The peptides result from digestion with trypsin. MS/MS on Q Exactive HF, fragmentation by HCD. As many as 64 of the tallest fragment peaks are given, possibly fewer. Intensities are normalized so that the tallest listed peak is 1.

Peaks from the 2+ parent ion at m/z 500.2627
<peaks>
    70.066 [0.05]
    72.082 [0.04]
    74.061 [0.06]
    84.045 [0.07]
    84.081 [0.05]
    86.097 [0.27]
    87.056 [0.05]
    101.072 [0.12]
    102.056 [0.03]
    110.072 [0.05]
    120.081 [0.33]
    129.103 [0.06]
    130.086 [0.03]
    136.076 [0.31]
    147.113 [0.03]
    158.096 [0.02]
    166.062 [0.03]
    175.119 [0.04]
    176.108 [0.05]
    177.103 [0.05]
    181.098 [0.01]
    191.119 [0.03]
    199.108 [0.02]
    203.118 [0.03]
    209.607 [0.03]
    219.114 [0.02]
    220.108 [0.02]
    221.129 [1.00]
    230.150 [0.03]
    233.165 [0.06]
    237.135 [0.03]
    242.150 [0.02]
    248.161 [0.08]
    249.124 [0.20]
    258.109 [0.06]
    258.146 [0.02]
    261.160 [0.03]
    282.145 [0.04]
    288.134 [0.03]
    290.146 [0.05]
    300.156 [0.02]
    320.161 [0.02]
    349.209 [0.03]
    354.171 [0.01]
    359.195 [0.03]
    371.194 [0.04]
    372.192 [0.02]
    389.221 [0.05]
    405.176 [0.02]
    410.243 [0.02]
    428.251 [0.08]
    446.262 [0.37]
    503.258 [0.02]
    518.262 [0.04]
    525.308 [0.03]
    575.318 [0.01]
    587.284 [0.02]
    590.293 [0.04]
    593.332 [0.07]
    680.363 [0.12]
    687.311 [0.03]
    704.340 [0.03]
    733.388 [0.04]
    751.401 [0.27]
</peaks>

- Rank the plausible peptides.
  TFASFPTTK, high

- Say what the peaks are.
  70.07 [imm P] | 74.06 [a1+] | 84.08 [imm K-NH3] | 120.08 [imm F] | 129.10 [y1-H2O+] | 130.09 [y1-NH3+] | 147.11 [y1+] | 181.10 [PT-H2O internal] | 191.12 [FA-CO internal] | 199.11 [PT internal] | 219.11 [FA internal] | 221.13 [a2+] | 230.15 [y2-H2O+] | 248.16 [y2+] | 249.12 [b2+] | 282.15 [PTT-H2O internal] | 300.16 [PTT internal] | 320.16 [b3+] | 349.21 [y3+] | 428.25 [y4-H2O+] | 446.26 [y4+] | 575.32 [y5-H2O+] | 593.33 [y5+] | 680.36 [y6+] | 733.39 [y7-H2O+] | 751.40 [y7+]